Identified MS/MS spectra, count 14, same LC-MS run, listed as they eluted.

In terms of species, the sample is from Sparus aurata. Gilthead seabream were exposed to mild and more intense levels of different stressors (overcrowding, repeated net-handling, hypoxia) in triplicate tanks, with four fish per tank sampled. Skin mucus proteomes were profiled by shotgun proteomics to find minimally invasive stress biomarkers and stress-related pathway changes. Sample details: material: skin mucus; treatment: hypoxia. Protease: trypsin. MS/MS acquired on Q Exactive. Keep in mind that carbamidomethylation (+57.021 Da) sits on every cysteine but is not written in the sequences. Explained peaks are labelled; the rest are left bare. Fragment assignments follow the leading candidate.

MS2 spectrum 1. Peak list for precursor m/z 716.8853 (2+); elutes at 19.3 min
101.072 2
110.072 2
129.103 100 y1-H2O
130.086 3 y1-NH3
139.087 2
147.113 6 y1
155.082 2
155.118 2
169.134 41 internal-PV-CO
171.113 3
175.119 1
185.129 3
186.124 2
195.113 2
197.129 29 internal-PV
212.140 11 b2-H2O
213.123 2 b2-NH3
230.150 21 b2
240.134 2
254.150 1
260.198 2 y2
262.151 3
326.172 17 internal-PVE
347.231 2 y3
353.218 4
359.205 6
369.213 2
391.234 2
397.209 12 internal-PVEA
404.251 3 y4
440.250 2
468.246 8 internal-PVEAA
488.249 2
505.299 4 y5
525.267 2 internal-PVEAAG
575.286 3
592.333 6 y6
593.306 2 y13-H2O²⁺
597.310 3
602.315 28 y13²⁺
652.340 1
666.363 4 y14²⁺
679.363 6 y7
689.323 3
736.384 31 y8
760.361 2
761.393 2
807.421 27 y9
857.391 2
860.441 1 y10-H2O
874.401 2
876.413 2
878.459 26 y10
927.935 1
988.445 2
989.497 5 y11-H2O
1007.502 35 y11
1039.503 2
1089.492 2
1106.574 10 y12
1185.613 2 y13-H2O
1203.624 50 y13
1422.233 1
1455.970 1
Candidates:
* TKPVEAAGSSTGSIK 0.99
Modified residues: none; Calculated monoisotopic mass: 1431.7569 Da; Observed mass: 1431.756 Da

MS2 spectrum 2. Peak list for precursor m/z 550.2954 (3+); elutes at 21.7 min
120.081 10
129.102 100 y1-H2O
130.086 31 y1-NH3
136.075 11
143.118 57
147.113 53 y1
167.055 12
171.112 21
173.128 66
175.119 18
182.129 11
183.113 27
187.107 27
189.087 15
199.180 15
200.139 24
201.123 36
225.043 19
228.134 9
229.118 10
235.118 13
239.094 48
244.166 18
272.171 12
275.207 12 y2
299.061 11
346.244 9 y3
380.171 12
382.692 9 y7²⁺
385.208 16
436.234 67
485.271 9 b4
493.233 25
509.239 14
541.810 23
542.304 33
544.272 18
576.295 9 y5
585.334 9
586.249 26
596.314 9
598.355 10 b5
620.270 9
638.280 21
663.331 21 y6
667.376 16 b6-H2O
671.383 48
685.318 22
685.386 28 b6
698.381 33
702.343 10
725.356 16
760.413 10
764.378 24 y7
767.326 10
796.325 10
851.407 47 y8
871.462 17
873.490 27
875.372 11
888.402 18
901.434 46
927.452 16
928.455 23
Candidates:
* KVQELSISTSDDAKK 0.99
Modified residues: none; Calculated monoisotopic mass: 1647.8679 Da; Observed mass: 1647.864 Da

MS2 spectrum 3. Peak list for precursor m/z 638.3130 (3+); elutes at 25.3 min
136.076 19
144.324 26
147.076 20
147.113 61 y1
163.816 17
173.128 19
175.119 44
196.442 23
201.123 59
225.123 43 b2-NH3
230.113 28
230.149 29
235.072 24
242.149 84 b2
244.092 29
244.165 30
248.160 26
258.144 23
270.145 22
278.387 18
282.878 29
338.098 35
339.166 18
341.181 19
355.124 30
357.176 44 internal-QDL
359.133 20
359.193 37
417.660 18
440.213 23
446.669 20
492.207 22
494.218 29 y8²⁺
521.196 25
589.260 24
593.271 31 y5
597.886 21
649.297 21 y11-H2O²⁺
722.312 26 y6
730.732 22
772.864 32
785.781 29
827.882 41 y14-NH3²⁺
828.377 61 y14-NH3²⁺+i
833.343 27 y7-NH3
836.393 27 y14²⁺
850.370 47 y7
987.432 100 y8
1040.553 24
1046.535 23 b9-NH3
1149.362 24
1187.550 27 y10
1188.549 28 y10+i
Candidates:
* LQQDLQTVHQENNSMK 0.90
Modified residues: none; Calculated monoisotopic mass: 1911.9109 Da; Observed mass: 1911.917 Da

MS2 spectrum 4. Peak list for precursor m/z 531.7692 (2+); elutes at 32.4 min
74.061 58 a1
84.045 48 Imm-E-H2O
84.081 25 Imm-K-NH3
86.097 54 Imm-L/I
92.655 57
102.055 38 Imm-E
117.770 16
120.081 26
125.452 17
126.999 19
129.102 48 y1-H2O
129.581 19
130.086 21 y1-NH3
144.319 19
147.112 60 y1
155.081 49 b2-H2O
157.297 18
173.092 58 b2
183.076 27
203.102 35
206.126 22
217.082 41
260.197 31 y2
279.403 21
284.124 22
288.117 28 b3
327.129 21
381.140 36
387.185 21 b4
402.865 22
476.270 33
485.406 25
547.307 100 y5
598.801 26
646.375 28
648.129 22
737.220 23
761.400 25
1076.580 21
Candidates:
* TADVETDAIK 0.95
Modified residues: none; Calculated monoisotopic mass: 1061.5241 Da; Observed mass: 1061.524 Da

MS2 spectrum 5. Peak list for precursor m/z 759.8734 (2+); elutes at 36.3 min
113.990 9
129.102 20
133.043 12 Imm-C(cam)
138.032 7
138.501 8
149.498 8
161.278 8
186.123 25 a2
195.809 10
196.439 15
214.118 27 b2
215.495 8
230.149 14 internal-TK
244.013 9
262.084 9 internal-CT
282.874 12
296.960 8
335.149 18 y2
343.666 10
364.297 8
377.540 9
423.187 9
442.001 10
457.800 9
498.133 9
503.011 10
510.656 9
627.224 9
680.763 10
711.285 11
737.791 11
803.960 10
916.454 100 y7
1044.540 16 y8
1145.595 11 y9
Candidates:
* NVCTKPLEIECR 0.90
Modified residues: only the fixed ones; Calculated monoisotopic mass: 1517.7330 Da; Observed mass: 1517.732 Da

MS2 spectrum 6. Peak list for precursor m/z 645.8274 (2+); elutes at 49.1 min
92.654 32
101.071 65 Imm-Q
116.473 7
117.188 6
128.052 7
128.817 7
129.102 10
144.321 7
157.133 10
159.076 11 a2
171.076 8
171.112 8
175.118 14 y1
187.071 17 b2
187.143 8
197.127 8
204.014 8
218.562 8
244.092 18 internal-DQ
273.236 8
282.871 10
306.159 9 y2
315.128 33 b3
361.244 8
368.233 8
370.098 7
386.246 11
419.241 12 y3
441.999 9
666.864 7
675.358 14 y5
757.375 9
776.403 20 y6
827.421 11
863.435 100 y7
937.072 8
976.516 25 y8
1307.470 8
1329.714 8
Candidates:
* ADQISTQQLMR 0.99
Modified residues: none; Calculated monoisotopic mass: 1289.6398 Da; Observed mass: 1289.640 Da

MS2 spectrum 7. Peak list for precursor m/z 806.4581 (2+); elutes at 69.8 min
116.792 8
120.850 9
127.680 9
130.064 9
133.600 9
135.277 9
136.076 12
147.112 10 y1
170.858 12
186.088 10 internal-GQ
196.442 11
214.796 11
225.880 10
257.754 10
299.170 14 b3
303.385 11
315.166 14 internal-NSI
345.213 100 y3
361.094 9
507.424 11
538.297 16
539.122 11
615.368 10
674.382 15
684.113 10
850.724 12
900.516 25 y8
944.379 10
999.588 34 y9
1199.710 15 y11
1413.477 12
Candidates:
* LGQNSIVNIQTVPTK 0.90
Modified residues: none; Calculated monoisotopic mass: 1610.8992 Da; Observed mass: 1610.902 Da

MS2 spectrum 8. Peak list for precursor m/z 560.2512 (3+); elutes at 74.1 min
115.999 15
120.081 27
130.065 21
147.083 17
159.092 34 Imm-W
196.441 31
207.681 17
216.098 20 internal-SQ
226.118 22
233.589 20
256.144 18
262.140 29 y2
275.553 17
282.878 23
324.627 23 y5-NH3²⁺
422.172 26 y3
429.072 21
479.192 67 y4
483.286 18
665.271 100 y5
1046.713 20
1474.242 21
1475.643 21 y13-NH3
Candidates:
* ADSQVEEAAIWGCDK 0.90
Modified residues: only the fixed ones; Calculated monoisotopic mass: 1677.7305 Da; Observed mass: 1677.732 Da

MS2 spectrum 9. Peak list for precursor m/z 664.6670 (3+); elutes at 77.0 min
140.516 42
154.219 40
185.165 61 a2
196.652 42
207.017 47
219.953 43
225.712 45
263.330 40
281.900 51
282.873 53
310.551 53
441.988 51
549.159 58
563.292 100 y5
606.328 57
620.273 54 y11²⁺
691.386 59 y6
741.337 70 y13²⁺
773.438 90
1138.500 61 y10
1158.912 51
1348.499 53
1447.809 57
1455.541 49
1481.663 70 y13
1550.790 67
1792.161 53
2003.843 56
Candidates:
* VLQGILETGDCDKPSGFR 0.90
Modified residues: only the fixed ones; Calculated monoisotopic mass: 1990.9782 Da; Observed mass: 1990.979 Da

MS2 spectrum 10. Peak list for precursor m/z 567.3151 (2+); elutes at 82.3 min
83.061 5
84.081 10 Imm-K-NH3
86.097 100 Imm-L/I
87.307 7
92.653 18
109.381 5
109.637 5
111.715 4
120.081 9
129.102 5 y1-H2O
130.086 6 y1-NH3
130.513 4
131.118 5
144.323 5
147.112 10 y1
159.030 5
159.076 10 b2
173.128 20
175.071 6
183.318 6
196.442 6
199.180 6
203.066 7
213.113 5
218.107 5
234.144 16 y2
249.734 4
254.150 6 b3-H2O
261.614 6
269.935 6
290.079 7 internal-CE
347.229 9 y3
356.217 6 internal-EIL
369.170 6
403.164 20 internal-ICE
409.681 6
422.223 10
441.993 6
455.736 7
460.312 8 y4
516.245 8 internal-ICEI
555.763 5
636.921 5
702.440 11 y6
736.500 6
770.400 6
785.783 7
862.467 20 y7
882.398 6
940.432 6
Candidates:
* ASICEILISK 0.99
Modified residues: only the fixed ones; Calculated monoisotopic mass: 1132.6162 Da; Observed mass: 1132.616 Da

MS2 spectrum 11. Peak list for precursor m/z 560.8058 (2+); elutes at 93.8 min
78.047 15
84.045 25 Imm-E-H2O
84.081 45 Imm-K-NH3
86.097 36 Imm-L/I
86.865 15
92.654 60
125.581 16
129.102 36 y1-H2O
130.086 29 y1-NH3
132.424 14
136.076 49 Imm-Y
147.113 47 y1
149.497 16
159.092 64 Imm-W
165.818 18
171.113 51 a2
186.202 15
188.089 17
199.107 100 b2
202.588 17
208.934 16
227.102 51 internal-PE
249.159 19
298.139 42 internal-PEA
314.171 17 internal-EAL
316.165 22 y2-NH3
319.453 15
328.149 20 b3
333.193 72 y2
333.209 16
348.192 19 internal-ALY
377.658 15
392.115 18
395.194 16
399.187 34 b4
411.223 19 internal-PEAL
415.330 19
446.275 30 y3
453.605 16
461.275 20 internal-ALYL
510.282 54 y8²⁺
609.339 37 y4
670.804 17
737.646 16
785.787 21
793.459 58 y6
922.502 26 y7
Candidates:
* TPEALYLWK 0.99
Modified residues: none; Calculated monoisotopic mass: 1119.5964 Da; Observed mass: 1119.597 Da

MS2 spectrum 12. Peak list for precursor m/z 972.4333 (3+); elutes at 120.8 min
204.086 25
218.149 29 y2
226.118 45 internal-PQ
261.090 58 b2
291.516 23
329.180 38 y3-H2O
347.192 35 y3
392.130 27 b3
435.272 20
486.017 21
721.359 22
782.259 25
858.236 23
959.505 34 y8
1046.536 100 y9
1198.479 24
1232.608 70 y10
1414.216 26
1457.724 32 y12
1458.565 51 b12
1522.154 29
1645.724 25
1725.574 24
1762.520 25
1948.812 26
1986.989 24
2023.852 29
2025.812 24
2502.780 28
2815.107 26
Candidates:
* MEMFFKDDANNDPQWSEEQLLEAK 0.90
Modified residues: none; Calculated monoisotopic mass: 2914.2790 Da; Observed mass: 2914.278 Da

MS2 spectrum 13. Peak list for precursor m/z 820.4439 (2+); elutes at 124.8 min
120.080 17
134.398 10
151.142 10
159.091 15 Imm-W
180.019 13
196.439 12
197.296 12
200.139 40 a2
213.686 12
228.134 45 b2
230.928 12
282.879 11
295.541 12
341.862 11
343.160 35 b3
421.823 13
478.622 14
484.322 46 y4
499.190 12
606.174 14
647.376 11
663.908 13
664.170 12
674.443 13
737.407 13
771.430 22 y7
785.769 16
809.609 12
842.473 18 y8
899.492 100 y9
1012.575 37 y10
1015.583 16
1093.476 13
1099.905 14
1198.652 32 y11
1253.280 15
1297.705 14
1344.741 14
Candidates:
* NIDVWLGAASEPLVR 0.99
Modified residues: none; Calculated monoisotopic mass: 1638.8730 Da; Observed mass: 1638.873 Da

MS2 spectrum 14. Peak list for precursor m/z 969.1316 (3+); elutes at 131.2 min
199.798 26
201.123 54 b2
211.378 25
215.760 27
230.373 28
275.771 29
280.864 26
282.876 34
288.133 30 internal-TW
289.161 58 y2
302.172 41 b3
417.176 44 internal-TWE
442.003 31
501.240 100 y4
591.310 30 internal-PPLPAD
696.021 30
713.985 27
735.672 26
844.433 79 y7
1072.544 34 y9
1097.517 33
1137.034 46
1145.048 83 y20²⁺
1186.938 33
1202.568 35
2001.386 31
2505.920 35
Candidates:
* SLTWEPPLPADLHCTDVEPFVPDNR 0.90
Modified residues: only the fixed ones; Calculated monoisotopic mass: 2904.3752 Da; Observed mass: 2904.373 Da